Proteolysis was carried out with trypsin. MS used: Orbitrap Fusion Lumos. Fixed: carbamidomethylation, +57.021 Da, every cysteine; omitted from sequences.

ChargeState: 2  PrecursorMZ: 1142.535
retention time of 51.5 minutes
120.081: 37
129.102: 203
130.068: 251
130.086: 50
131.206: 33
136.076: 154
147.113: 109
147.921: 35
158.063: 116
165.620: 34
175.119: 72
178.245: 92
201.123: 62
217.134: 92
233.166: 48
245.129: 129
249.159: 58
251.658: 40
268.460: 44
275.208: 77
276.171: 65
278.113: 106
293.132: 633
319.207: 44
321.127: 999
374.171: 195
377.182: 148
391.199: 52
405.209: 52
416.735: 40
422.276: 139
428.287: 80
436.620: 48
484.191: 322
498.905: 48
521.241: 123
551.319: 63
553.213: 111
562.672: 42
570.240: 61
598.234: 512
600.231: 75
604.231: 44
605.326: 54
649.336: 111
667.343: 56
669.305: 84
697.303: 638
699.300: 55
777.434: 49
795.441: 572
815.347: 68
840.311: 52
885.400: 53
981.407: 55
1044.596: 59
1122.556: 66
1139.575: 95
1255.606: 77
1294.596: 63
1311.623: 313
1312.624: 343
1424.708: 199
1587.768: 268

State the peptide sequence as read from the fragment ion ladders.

The precursor m/z of 1142.535 at charge 2+ translates to a neutral mass of 2283.055 Da.

y ladder as read from the C-terminus, with water plus a proton (19.018) as the base:
y1 147.113: +128.095 = K
y2 275.208: +128.095 = K
y3 422.276: +147.068 = F
y4 551.319: +129.043 = E
y6 795.441: +244.122 = a gap that could be F + P, or L/I + M
y(n) 1139.575: +344.134 = an unassigned stretch
y(n) 1311.623: +172.048 = a gap that could be D + G
y(n) 1424.708: +113.085 = L/I
y(n) 1587.768: +163.060 = Y
Intact peptide (MH+) less the final y ion: 696.29 = an unassigned stretch

Beginning at a proton (1.007), read the b ions from the N-terminus:
b1 158.063: +157.056 = M with the terminal +26.02
b2 321.127: +163.064 = Y
b3 484.191: +163.064 = Y
b4 598.234: +114.043 = N
b5 697.303: +99.069 = V

These steps get as far as [+26.0157]-MYYNVYL(172.048 Da)(344.134 Da)(244.122 Da)EFKK, leaving the gaps open. L = Leu or Ile.

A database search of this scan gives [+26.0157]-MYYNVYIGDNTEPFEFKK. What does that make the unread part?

172.048 Da is GD, whose residues add up to 172.048.
344.134 Da is NTE, whose residues add up to 344.133.
244.122 Da is PF, whose residues add up to 244.121.
Whole peptide: calculated 2283.056 Da, measured 2283.055.

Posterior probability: 0.90
Explained peaks: 120.081 -> F immonium, 129.102 -> y1-H2O, 130.068 -> a1, 130.086 -> y1-NH3, 136.076 -> Y immonium, 147.113 -> y1, 158.063 -> b1, 217.134 -> PF-CO internal, 245.129 -> PF internal, 275.208 -> y2, 276.171 -> FK internal, 278.113 -> YN internal, 293.132 -> a2, 321.127 -> b2, 374.171 -> EPF internal, 377.182 -> YNV internal, 422.276 -> y3, 484.191 -> b3, 521.241 -> PFEF internal, 551.319 -> y4, 570.240 -> a4, 598.234 -> b4, 649.336 -> PFEFK internal, 669.305 -> a5, 697.303 -> b5, 777.434 -> y6-H2O, 795.441 -> y6, 1122.556 -> y9-NH3, 1139.575 -> y9, 1294.596 -> y11-NH3, 1311.623 -> y11, 1312.624 -> y11 isotope, 1424.708 -> y12, 1587.768 -> y13